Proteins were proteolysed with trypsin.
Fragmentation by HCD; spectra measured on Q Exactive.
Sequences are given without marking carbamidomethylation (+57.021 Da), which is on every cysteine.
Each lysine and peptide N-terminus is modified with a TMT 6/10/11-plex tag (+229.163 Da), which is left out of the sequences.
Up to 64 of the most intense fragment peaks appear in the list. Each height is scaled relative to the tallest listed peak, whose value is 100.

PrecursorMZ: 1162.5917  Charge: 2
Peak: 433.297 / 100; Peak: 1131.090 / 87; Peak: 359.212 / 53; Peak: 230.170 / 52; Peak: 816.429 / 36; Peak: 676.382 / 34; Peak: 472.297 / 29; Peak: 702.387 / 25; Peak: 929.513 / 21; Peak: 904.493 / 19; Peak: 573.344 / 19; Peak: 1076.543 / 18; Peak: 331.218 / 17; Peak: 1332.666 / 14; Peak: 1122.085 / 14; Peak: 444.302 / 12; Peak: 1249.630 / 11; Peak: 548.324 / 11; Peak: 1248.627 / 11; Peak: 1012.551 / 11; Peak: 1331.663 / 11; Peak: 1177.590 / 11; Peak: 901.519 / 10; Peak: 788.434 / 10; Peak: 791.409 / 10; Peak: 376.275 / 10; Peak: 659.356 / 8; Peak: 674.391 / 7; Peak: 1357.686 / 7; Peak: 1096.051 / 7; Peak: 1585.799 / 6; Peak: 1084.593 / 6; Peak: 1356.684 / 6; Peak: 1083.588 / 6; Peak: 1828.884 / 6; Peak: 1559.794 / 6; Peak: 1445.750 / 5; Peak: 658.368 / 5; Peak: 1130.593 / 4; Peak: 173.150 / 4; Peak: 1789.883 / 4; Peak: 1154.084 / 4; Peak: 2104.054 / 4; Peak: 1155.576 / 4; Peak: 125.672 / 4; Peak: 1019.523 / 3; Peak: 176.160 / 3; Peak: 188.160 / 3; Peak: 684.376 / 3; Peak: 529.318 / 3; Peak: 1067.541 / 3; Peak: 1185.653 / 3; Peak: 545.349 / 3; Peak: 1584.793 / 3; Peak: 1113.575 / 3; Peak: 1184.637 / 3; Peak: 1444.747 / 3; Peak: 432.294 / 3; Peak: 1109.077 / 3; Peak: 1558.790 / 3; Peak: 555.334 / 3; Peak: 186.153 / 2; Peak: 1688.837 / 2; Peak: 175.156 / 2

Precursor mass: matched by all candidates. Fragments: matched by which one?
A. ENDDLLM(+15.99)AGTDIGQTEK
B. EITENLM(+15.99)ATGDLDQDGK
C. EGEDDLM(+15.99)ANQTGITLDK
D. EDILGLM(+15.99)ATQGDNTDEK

Best fit: B
Ion types: b and y; matched: 2 for A, 16 for B, 2 for C and 2 for D.

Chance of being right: 99%
Explained peaks: intact tag at 230.170 | a(1) at 331.218 | b(1) at 359.212 | y(1) at 376.275 | y(2) at 433.297 | a(2) at 444.302 | b(2) at 472.297 | a(3) at 545.349 | y(3) at 548.324 | b(3)-H2O at 555.334 | b(3) at 573.344 | y(4)-H2O at 658.368 | y(4)-NH3 at 659.356 | a(4) at 674.391 | y(4) at 676.382 | b(4)-H2O at 684.376 | b(4) at 702.387 | a(5) at 788.434 | y(5) at 791.409 | b(5) at 816.429 | a(6) at 901.519 | y(6) at 904.493 | b(6) at 929.513 | b(7)-CH4SO at 1012.551 | y(7) at 1019.523 | b(7) at 1076.543 | b(8)-CH4SO at 1083.588 | b(8)-CH4SO 13C at 1084.593 | p-CH4SO(2+) at 1130.593 | p-NH3(2+) at 1154.084 | y(9) at 1177.590 | b(9)-CH4SO at 1184.637 | b(9) at 1248.627 | b(9) 13C at 1249.630 | y(11)-CH4SO at 1331.663 | y(11)-CH4SO 13C at 1332.666 | b(11)-CH4SO at 1356.684 | b(11)-CH4SO 13C at 1357.686 | y(12)-CH4SO at 1444.747 | y(12)-CH4SO 13C at 1445.750 | y(13)-CH4SO at 1558.790 | b(13)-CH4SO at 1584.793